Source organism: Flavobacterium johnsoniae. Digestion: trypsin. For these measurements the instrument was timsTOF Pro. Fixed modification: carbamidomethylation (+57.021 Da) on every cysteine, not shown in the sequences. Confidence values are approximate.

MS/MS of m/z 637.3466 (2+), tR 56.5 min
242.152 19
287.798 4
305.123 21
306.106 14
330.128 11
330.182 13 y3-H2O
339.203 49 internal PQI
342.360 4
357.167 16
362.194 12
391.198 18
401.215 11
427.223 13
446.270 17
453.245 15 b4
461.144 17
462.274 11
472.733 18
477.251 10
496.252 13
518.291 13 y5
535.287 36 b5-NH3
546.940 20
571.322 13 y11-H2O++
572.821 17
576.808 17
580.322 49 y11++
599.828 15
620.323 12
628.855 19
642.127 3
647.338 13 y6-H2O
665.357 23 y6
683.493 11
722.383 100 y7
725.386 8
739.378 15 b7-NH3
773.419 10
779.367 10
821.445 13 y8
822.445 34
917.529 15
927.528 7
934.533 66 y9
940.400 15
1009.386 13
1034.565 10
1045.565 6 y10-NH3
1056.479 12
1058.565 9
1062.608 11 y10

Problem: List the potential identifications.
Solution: NPQIVGFGISNK - 0.99

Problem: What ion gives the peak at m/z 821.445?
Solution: The annotation at m/z 821.445 is y8, which stands for the last 8 residues (VGFGISNK), charge 1+.

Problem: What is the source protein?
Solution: Tryptophan synthase alpha chain (trpA, A5FA76), residues 203 to 214.

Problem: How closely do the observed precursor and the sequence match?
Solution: The m/z should be 637.3486 in theory, so the error is -3.1 ppm.

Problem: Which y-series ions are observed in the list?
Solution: y5, y6, y7, y8, y9, y10 and y11.